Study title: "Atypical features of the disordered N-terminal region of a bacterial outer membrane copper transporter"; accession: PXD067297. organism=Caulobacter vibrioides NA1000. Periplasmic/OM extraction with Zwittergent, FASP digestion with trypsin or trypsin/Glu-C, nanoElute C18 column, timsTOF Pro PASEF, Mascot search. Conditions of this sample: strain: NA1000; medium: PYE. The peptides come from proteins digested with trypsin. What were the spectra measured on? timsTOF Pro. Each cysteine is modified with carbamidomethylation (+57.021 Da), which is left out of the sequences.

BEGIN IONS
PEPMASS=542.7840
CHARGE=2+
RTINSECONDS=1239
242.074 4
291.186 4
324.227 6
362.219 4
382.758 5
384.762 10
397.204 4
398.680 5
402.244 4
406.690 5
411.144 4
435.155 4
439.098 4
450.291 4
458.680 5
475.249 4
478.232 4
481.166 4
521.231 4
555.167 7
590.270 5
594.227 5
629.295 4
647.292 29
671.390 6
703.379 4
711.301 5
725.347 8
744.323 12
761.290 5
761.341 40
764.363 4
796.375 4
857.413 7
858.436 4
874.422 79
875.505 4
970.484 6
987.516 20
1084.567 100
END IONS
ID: PILNGDDAAAK
Chance of being right: 0.99
Could also be: none in contention
Modified residues: none
Error: -2.4 ppm
Backbone bonds with an ion: 8 of 10
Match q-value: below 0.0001
Protein: Valine--tRNA ligase (valS, Q9A8N3)
Residues: 678-688
Taxon: Caulobacter vibrioides
Measured neutral mass: 1083.553 Da
Order not shown by the fragments: A9-K11
Annotation:
324.227: b3
475.249: y5
590.270: y6
629.295: y7-H2O
647.292: y7
725.347: b7
744.323: y8-NH3
761.341: y8
796.375: b8
857.413: y9-NH3
874.422: y9
970.484: y10-NH3
987.516: y10